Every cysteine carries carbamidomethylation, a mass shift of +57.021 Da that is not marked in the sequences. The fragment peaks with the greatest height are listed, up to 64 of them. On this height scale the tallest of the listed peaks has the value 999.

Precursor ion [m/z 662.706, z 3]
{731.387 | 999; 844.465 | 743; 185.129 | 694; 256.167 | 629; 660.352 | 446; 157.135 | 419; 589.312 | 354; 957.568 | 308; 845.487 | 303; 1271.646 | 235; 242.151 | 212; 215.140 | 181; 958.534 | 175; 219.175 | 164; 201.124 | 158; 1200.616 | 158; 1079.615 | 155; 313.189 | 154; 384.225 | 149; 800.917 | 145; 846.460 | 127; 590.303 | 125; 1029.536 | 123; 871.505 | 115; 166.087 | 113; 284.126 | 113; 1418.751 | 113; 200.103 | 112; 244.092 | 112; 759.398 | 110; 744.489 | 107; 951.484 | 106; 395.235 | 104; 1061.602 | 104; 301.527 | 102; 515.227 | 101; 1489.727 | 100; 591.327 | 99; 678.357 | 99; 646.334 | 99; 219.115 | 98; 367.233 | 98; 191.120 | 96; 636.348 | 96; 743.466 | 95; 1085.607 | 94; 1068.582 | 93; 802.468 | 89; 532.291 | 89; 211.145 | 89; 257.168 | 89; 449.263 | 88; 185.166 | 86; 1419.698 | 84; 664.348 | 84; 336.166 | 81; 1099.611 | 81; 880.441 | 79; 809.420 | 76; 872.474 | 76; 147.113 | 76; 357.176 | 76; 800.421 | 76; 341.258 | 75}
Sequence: unidentified

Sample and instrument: The sample derives from Homo sapiens. The sample: material: kidney biopsy, formalin-fixed paraffin-embedded; clinical group: focal segmental glomerulosclerosis (children). Digestion protease: trypsin. Setup: Q Exactive HF, HCD.